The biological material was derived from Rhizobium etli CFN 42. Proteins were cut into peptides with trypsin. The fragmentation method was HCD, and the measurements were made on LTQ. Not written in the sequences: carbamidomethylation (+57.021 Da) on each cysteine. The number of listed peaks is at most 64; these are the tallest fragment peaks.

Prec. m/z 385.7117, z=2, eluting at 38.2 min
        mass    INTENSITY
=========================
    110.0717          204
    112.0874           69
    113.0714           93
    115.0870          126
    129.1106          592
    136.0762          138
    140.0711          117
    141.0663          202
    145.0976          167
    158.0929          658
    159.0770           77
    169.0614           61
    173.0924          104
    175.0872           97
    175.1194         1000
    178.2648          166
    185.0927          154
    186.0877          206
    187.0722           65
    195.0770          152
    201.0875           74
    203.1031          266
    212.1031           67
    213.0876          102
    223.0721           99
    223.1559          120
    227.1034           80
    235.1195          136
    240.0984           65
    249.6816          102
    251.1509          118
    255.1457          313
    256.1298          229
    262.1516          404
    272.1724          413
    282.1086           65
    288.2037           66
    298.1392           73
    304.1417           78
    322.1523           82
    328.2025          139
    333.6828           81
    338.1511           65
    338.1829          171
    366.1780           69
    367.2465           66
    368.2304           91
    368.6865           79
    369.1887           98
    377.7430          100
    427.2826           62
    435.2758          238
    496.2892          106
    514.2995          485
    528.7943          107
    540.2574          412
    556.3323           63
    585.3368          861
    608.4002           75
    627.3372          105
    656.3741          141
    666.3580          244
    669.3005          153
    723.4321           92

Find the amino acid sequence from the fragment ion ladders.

Neutral mass 769.409 Da (precursor m/z 385.7117, 2+).

y-ion ladder, read starting at the C-terminus, from H2O plus a proton (19.018):
y1 175.1194: +156.1016 = R
y2 272.1724: +97.0530 = P
y4 514.2995: +242.1271 = possibly E + L/I, or K + N
y5 585.3368: +71.0373 = A
y6 656.3741: +71.0373 = A
Taking the last y ion from MH+ leaves 114.04 = N

Result: NAA<gap 242.1271>PR, incomplete where a mass is shown.

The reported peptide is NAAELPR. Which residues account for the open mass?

EL weighs 242.127, for the gap of 242.1271.
The peptide's calculated mass is 769.408 Da.

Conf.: near certain
Fragment annotation:
immonium R-NH3	112.0874
a2	158.0929
b2-NH3	169.0614
y1	175.1194
b2	186.0877
b3-NH3	240.0984
y2-NH3	255.1457
y2	272.1724
y3-H2O	367.2465
y3-NH3	368.2304
y4-H2O	496.2892
y4	514.2995
y5	585.3368
y6	656.3741